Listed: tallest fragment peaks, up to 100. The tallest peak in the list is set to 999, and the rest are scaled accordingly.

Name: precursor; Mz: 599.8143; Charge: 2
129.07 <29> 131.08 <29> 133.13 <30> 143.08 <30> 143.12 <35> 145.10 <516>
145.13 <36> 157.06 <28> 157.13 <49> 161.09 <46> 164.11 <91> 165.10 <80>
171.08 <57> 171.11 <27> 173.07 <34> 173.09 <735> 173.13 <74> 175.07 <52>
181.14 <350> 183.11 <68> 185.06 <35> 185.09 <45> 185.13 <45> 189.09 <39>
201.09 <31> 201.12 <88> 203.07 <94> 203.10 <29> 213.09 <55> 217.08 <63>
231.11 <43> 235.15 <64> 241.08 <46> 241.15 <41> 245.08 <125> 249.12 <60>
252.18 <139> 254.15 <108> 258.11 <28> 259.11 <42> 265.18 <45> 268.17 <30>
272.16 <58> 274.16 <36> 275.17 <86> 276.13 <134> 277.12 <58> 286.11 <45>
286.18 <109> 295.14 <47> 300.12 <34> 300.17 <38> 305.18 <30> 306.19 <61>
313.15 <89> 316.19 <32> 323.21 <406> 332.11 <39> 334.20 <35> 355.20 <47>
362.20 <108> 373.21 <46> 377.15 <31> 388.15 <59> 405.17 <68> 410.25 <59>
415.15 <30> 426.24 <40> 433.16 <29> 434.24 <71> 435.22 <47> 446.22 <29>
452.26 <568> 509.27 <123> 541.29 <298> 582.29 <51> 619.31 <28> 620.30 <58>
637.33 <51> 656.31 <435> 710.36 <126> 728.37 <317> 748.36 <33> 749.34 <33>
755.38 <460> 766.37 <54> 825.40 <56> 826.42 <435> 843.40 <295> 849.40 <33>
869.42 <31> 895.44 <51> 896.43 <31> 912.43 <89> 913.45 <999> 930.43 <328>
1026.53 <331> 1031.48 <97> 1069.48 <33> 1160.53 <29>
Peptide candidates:
1. TALSAVDMTQR[Label:13C(6)] | 0.99
PTMs: a heavy SILAC label on R11; Calculated monoisotopic mass: 1197.6119 Da; Mass error: +1.8 ppm; Matched intensity: 50%; Backbone bonds with an ion: 8 of 10; Taxon: Homo sapiens; Neutral mass: 1197.614 Da; Order not shown by the fragments: T1-A2, T9-Q10
Fragment annotation: 143.12 internal AV-28, 145.10 a_2, 157.13 internal AL-28, 164.11 y_1-17, 171.11 internal AV, 173.09 b_2, 173.13 internal LS-28, 181.14 y_1, 183.11 internal LS-18, 185.13 internal AL, 201.12 internal LS, 254.15 internal ALS-18, 268.17 b_3-18, 272.16 internal ALS, 286.18 b_3, 355.20 b_4-18, 373.21 b_4, 410.25 y_3, 426.24 b_5-18, 541.29 y_4, 656.31 y_5, 755.38 y_6, 826.42 y_7, 895.44 y_8-18, 896.43 y_8-17, 913.45 y_8, 1026.53 y_9

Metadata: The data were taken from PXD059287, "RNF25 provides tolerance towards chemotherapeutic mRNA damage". Taxon: Homo sapiens. Sample conditions: strain: HAP1; material: cells; dose: 5 µM; time: 4 hours; extract: diGly (ubiquitin remnant) peptide enrichment. The protease used was trypsin. Instrument and fragmentation method: Q Exactive Plus, HCD.